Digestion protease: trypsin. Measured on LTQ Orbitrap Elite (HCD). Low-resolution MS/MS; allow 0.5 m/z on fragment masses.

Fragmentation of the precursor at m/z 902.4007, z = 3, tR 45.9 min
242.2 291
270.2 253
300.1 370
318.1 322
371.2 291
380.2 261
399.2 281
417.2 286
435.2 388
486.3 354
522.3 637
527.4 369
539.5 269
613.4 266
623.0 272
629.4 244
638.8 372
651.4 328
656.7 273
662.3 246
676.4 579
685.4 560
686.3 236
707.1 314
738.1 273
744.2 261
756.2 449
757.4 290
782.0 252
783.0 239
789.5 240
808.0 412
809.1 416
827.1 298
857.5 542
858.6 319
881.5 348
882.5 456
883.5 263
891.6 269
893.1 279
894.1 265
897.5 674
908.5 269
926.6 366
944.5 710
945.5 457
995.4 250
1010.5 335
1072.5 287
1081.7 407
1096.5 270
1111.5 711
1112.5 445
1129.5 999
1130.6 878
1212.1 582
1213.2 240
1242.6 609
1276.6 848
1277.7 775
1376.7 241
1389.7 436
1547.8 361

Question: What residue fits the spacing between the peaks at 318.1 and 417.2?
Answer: The match is valine (V): gap 99.1, residue mass 99.1.

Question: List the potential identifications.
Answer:
1. ESTVSGTDSMTFSVFGQSTAYSSSNK (prob. 0.99)

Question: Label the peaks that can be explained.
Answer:
mz,ion
318.1,b_3
399.2,b_4-H2O
417.2,b_4
435.2,y_4
486.3,b_5-H2O
522.3,y_5
638.8,y_12 2+
662.3,b_7
685.4,y_6
686.3,y_6 isotope
857.5,y_8
858.6,y_8 isotope
881.5,b_17 2+
944.5,y_9
945.5,y_9 isotope
995.4,b_10
1072.5,y_10
1096.5,b_11
1129.5,y_11
1130.6,y_11 isotope
1276.6,y_12
1277.7,y_12 isotope

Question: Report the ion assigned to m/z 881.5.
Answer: m/z 881.5 is due to b_17 2+, that is, the first 17 residues (ESTVSGTDSMTFSVFGQ), charge 2+.